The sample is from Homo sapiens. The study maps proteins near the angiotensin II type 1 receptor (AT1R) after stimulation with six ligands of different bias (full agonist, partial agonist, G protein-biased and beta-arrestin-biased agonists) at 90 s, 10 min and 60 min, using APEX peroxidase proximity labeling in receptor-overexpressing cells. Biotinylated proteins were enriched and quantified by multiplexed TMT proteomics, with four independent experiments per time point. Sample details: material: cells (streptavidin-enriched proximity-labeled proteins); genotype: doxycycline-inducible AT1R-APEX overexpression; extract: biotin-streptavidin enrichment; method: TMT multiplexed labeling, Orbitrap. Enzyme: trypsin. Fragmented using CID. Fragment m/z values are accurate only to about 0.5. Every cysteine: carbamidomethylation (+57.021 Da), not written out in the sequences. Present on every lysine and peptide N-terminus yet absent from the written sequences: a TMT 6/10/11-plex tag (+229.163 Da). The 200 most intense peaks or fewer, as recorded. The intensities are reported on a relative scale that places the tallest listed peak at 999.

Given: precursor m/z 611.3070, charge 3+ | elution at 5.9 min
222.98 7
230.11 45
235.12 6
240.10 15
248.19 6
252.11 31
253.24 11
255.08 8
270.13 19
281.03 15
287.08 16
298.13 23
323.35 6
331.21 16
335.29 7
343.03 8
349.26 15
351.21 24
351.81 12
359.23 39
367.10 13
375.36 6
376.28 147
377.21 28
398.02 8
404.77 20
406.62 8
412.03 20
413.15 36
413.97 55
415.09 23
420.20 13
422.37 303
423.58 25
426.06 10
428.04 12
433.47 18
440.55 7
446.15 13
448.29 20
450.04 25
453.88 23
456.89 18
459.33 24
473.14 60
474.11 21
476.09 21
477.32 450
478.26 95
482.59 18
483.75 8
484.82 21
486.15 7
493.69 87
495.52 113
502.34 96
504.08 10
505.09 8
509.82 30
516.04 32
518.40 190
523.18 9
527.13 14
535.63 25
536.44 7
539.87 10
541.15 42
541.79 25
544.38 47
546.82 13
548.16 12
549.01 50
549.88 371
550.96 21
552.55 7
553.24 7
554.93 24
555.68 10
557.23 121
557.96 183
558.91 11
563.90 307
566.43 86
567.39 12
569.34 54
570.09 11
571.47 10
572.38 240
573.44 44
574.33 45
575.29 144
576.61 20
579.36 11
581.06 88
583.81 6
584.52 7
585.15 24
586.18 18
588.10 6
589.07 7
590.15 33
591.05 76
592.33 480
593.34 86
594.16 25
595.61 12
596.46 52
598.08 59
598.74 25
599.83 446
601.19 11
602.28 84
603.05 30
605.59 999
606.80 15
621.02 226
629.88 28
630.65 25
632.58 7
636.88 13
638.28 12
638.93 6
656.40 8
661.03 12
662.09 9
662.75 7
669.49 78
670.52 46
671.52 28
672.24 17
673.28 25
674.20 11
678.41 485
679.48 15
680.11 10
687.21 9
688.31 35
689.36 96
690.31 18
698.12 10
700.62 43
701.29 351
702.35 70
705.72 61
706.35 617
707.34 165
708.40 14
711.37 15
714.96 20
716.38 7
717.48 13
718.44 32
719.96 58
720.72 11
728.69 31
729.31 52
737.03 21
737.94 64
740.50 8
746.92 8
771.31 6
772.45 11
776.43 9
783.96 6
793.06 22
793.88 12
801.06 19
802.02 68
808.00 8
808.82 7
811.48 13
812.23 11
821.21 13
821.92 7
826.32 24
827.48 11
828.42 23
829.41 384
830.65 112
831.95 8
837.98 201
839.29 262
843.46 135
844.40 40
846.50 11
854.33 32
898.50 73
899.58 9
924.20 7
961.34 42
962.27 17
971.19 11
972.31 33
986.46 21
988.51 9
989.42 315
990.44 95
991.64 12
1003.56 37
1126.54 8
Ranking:
#1 ENVEQCHNDTK [secure, 99%]
Chemical formula: C69[13C]8H124N20[15N]2O27S; Calculated monoisotopic mass: 1830.8936 Da; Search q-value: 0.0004; Protein match: Rho GTPase-activating protein 21 (ARHGAP21, Q5T5U3); Taxon: Homo sapiens; Observed mass: 1830.899 Da; Order not fixed by the main ion series: E1-N2
Identified fragments:
376.28 → y1
477.32 → y2
592.33 → y3
706.35 → y4
843.46 → y5
422.37 → y5++
1003.56 → y6
502.34 → y6++
566.43 → y7++
473.14 → b2
572.38 → b3
701.29 → b4
829.41 → b5
989.42 → b6
495.52 → b6++
563.90 → b7++
621.02 → b8++
678.41 → b9++
459.33 → y2-H2O
574.33 → y3-H2O
575.29 → y3-NH3
689.36 → y4-NH3
557.23 → y7-H2O++
493.69 → y6-NH3++ or y6-H2O++
605.59 → p-H2O+++
377.21 → y1 isotope
474.11 → b2 isotope
478.26 → y2 isotope
573.44 → b3 isotope
593.34 → y3 isotope
690.31 → y4-NH3 isotope
702.35 → b4 isotope
707.34 → y4 isotope
844.40 → y5 isotope
990.44 → b6 isotope